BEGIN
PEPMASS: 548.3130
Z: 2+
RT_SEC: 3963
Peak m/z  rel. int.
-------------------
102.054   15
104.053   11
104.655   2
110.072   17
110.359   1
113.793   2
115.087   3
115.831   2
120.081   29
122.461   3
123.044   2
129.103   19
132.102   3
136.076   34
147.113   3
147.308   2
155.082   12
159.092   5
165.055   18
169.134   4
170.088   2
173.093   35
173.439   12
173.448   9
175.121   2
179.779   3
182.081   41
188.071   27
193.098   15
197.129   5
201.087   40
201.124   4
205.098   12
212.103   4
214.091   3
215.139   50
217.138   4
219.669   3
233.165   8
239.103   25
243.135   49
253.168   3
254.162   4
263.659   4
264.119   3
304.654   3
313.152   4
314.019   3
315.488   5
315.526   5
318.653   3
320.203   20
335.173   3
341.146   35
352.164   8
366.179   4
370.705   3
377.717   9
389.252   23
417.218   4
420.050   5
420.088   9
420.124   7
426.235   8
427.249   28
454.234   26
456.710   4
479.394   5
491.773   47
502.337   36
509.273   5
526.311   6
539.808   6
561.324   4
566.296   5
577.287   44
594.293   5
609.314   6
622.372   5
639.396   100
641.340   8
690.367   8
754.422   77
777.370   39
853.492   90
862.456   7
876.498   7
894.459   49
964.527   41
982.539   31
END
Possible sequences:
#1 LEVDHIRTI, 99%
Molecular formula: C48H82N14O15; Calculated monoisotopic mass: 1094.6084 Da; Intensity explained: 47%; Backbone bonds with an ion: 7 of 8; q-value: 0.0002; Taxon: Homo sapiens; Neutral mass: 1094.611 Da; Order not fixed by the main ion series: R7-T8
Peak assignments: 132.102 = y1; 389.252 = y3; 502.337 = y4; 639.396 = y5; 320.203 = y5(2+); 754.422 = y6; 377.717 = y6(2+); 853.492 = y7; 427.249 = y7(2+); 982.539 = y8; 491.773 = y8(2+); 243.135 = b2; 594.293 = b5; 964.527 = b8; 622.372 = y5-17; 215.139 = a2; 566.296 = a5; 352.164 = VDH internal; 366.179 = DHI internal; 102.054 = Imm-E; 110.072 = Imm-H

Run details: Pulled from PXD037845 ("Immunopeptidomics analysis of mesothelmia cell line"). Sample source (organism): Homo sapiens. Enzyme field: none; sample not digested. Measurements were performed with Orbitrap Fusion as the instrument.